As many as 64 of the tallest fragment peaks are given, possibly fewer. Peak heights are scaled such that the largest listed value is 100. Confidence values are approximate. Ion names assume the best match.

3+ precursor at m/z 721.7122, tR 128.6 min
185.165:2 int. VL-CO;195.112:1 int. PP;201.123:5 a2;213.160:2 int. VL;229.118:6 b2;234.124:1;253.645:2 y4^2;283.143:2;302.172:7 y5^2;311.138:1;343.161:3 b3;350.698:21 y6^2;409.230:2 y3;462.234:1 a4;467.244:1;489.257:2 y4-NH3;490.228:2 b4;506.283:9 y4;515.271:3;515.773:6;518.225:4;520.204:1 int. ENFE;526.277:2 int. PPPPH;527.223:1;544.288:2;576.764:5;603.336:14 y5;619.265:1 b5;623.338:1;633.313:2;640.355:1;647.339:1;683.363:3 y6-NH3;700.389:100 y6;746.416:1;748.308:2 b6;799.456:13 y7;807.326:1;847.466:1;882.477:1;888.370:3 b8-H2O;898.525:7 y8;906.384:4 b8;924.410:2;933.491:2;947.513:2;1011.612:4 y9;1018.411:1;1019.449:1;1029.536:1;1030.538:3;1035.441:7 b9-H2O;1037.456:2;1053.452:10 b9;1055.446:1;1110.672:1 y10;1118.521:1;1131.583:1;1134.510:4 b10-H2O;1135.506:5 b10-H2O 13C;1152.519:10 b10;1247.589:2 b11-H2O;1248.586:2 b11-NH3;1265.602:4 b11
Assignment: VENFEEGTFVLVVPPPPHR (prob. 0.99)
PTMs: none | Elemental formula: C101H151N25O28 | Calculated monoisotopic mass: 2162.1160 Da | Precursor mass error: -0.6 ppm | Share of listed intensity explained: 82% | Bonds covered: 14 of 18 | Taxon: Aquifex aeolicus | Measured neutral mass: 2162.115 Da

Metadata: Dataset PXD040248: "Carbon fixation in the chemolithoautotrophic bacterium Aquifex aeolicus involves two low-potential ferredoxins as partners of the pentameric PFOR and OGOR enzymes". The sample is from Aquifex aeolicus. Sample conditions: strain: VF5; material: cells; medium: SME mineral medium with thiosulfate under H2/CO2; time: late exponential phase; extract: total protein extract (5% SDS), S-Trap digestion. Digestion enzyme: trypsin. Instrument used: Q Exactive. Fragmentation used: HCD.